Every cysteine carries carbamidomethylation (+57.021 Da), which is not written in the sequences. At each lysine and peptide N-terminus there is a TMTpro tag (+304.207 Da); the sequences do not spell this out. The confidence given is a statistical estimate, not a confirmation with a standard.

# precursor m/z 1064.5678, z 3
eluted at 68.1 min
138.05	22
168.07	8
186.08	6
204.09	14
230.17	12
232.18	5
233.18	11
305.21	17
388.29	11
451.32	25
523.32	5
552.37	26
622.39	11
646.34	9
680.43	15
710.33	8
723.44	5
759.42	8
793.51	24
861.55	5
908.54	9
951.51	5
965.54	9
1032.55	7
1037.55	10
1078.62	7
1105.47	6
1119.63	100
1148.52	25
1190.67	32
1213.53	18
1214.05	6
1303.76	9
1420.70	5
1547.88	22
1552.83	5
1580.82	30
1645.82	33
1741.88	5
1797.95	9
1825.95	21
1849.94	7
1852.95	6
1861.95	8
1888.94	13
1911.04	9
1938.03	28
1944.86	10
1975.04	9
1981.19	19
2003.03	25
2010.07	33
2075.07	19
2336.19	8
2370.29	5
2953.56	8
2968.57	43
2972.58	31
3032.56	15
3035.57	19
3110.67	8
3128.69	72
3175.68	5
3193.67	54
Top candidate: M[Oxidation]EEICGGDKPFLAPNDLQTK, probability 99%
Molecular formula: C121[13C]21H230N28[15N]6O43S2; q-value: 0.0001; Species: Rattus norvegicus; Measured neutral mass: 3190.682 Da
Peaks accounted for:
- whole tag, 305.21
- y1, 451.32
- y2, 552.37
- b3-CH4SO, 646.34
- y3, 680.43
- b3, 710.33
- b4-CH4SO, 759.42
- y4, 793.51
- y5, 908.54
- y7, 1119.63
- b8-CH4SO, 1148.52
- y8, 1190.67
- y9, 1303.76
- y11, 1547.88
- b9-CH4SO, 1580.82
- b10, 1741.88
- b11, 1888.94
- b12-CH4SO, 1938.03

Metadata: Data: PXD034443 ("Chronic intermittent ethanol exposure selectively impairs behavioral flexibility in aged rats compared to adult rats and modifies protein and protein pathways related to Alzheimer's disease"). This one is from Rattus norvegicus. Sample details: material: hippocampus; time: aged (70 weeks old at start); tmt mix: ethanol gavage and water gavage rats; fraction: 3. Proteins were cut into peptides with trypsin. Instrument used: Q Exactive HF.